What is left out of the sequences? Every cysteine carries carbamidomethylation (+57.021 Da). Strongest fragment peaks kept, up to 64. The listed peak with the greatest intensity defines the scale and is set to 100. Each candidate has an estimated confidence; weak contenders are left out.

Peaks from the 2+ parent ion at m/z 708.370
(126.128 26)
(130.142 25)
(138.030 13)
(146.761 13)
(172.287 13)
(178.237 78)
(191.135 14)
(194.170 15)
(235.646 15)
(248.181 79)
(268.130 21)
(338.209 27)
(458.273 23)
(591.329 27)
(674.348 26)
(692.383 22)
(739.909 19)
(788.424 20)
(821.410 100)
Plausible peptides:
  [Gln->pyro-Glu]-QLLAWFSEPSVR 0.90
Theoretical neutral mass: 1414.7245 Da | Backbone bonds with an ion: 4 of 11 | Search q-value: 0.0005 | Species: Trichoplusia ni | Observed mass: 1414.725 Da | Order not fixed by the main ion series: Q1-L3, A4-W5, S7-E8, P9-R12
Fragment ions: y(4) at 458.273 | y(6) at 674.348 | y(7) at 821.410 | b(3) at 338.209

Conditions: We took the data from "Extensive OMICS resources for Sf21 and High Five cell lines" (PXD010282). The study's record names Spodoptera frugiperda and Trichoplusia ni. Sample conditions: strain: High Five; material: cells; extract: tryptic peptides, high pH reversed-phase prefractionated; method: MaxQuant Andromeda peak list, HCD FTMS. Digest: trypsin. Processing: isotope clusters collapsed and converted to charge 1; other peaks left as measured.